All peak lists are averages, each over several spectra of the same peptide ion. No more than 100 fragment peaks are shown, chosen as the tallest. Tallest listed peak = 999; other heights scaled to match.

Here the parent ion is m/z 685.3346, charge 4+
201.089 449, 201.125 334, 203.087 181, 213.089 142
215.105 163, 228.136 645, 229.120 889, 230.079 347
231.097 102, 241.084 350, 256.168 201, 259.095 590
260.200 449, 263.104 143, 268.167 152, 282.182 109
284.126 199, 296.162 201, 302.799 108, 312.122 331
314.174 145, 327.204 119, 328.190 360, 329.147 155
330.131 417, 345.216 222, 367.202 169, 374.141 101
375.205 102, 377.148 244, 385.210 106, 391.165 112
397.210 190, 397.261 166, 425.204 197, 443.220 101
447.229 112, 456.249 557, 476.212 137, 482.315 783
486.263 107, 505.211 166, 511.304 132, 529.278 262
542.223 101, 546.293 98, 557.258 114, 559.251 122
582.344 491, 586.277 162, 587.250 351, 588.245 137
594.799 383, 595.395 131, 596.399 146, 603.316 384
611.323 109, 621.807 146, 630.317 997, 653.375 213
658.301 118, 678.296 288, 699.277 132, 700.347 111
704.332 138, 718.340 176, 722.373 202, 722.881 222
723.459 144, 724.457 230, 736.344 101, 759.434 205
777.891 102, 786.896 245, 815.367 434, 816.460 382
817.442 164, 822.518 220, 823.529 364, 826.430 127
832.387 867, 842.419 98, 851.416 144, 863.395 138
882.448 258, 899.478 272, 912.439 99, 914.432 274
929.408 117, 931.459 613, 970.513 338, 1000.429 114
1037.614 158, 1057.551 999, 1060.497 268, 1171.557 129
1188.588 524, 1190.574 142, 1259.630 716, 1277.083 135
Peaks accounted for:
- y2, 260.20
- y3, 397.26
- y4, 511.30
- y5, 582.34
- y6, 653.38
- y7, 816.46
- b2, 229.12
- b3, 328.19
- b4, 456.25
- b5, 603.32
- b6, 718.34
- b7, 832.39
- b8, 931.46
- b9, 1060.50
- b5-NH3, 586.28
- b6-H2O, 700.35
- b7-NH3, 815.37
- b8-NH3, 914.43
- b10-H2O, 1171.56
- a2, 201.13
- AIA internal, 256.17
- EAI-H2O internal, 296.16
- EEA-H2O internal, 312.12
- EAI internal, 314.17
- DNV internal, 329.15
- EEA internal, 330.13
- VQF internal, 375.21
- FDN internal, 377.15
- EAIA internal, 385.21
- QFD internal, 391.17
- EEAI internal, 443.22
- FDNV internal, 476.21
- QFDN internal, 505.21
Assignment: LDVQFDNVEEAIAM(+15.99)SA(+42.05)MYAANHLK, favoured; LDVQFDNVEEAIAMSA(+42.05)M(+15.99)YAANHLK, outside chance
From protein: Pyruvate kinase II (pykA, P21599)
Residues: 354-377

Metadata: Taxonomy: Escherichia coli. The data were collected using HCD fragmentation.